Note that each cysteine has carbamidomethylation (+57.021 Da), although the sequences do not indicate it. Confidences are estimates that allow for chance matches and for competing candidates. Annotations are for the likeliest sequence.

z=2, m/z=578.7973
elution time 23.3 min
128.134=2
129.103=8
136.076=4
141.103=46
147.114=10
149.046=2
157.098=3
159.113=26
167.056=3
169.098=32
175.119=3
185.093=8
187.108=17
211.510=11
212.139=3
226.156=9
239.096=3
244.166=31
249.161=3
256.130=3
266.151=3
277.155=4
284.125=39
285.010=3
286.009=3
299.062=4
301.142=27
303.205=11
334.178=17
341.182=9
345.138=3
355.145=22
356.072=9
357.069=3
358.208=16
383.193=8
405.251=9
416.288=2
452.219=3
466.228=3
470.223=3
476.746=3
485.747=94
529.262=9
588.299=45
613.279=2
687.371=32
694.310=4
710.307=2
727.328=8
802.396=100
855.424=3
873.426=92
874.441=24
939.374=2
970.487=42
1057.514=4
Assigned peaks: [(147.114, "y1 +K"), (244.166, "y2 +P"), (358.208, "y3 +N"), (588.299, "y5 +TE"), (687.371, "y6 +V"), (802.396, "y7 +D"), (873.426, "y8 +A"), (970.487, "y9 +P"), (485.747, "y9(2+)"), (1057.514, "y10 +S"), (529.262, "y10(2+)"), (187.108, "b2 +VS"), (470.223, "b5 +PAD"), (129.103, "y1-H2O"), (226.156, "y2-H2O"), (341.182, "y3-NH3"), (855.424, "y8-H2O"), (476.746, "y9-H2O(2+)"), (169.098, "b2-H2O"), (266.151, "b3-H2O"), (452.219, "b5-H2O"), (159.113, "a2"), (157.098, "internal-SP-CO"), (185.093, "internal-SP"), (256.130, "internal-SPA"), (284.125, "internal-PAD"), (345.138, "internal-TEN"), (383.193, "internal-PADV"), (613.279, "internal-PADVTE")]
Best hit: VSPADVTENPK 99%
Formula: C49H81N13O19
Mass error: +2.5 ppm
Residues the ladder does not order: T7-E8

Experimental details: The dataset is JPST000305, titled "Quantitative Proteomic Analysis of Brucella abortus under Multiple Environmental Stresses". The sample derives from Brucella abortus. Sample details: strain: 104-M; material: cells. Proteins were proteolysed with trypsin. Spectra were acquired on Q Exactive.